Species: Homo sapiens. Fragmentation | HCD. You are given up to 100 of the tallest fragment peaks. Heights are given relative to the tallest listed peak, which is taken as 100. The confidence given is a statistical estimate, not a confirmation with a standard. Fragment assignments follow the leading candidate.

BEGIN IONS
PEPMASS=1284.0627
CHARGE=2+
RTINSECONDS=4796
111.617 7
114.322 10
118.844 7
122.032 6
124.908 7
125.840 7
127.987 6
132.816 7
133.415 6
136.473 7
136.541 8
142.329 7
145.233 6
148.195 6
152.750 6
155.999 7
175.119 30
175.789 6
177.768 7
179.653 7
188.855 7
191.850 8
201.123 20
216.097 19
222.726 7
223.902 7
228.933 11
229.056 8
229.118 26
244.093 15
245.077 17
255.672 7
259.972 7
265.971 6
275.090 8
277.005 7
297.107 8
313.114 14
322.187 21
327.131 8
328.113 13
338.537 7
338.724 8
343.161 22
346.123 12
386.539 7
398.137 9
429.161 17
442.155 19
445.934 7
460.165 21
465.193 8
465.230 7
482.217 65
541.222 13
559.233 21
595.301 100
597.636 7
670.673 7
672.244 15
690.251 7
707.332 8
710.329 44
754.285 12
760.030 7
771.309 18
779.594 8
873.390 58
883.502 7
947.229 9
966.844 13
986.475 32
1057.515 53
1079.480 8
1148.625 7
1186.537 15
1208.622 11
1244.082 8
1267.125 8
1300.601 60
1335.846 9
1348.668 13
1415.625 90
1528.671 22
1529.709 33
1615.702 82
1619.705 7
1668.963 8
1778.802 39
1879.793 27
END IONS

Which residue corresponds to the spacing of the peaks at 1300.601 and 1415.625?
Spacing 115.024 -> aspartate (D), residue mass 115.027.

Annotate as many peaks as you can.
y1+ at 175.119 | y2+ at 322.187 | y3+ at 482.217 | y4+ at 595.301 | y5+ at 710.329 | y6+ at 873.390 | y7+ at 986.475 | y8+ at 1057.515 | y10+ at 1300.601 | y11+ at 1415.625 | y14+ at 1778.802 | b2+ at 229.118 | b3+ at 343.161 | b5+ at 559.233 | y3-NH3+ at 465.193 | b5-H2O+ at 541.222 | b7-H2O+ at 771.309 | a2+ at 201.123 | int(NT) at 216.097 | int(EN) at 244.093 | int(DE) at 245.077 | int(TDE-H2O) at 328.113 | int(TDE) at 346.123 | int(ENTD) at 460.165

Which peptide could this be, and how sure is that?
VENTDETYSIDNEALYDIC(+57.02)FR - confident

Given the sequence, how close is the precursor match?
m/z calculated: 1284.0658. Resulting error: -2.4 ppm.

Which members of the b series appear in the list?
b2, b3 and b5.

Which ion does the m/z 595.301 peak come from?
The identity of the m/z 595.301 peak is y4+: the last 4 residues (ICFR), charge 1+.

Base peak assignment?
m/z 595.301 is y4+: the last 4 residues (ICFR), charge 1+.